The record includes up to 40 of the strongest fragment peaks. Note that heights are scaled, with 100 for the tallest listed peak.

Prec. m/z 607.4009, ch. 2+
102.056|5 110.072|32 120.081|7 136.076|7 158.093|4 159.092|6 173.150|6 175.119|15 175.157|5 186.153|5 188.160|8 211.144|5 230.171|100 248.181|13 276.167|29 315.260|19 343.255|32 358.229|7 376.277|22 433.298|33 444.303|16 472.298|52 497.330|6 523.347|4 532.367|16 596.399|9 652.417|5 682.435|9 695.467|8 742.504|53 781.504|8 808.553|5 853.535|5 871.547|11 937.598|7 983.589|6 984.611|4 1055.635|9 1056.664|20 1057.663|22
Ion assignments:
- imm E, 102.06
- internal PL, 211.14
- intact tag, 230.17
- a1, 315.26
- b1, 343.26
- y1, 376.28
- y2, 433.30
- a2, 444.30
- b2, 472.30
- y3, 532.37
- b4, 682.44
- y5, 742.50
- b5, 781.50
- y6-H2O, 853.54
- y6, 871.55
Sequence: (+229.16)-LEPLVGK(+229.16) [high, 99%]
PTMs: a TMT 6/10/11-plex tag on the N-terminus and a TMT 6/10/11-plex tag on K7; Chemical formula: C51[13C]8H102N10[15N]2O14; Monoisotopic mass: 1212.7848 Da; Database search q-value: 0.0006; From protein: Cation-dependent mannose-6-phosphate receptor (M6PR, A0A669CQX2); Protein positions: 60-66; Species: Oreochromis niloticus; Measured neutral mass: 1212.787 Da; Residues the ladder does not order: P3-L4

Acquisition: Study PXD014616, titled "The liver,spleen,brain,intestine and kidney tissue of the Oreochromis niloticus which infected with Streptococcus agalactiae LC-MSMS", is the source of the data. The material is from Oreochromis niloticus niloticus. Sample conditions: fraction: 5. Proteins were proteolysed with trypsin. Spectra from Q Exactive, fragmentation method HCD.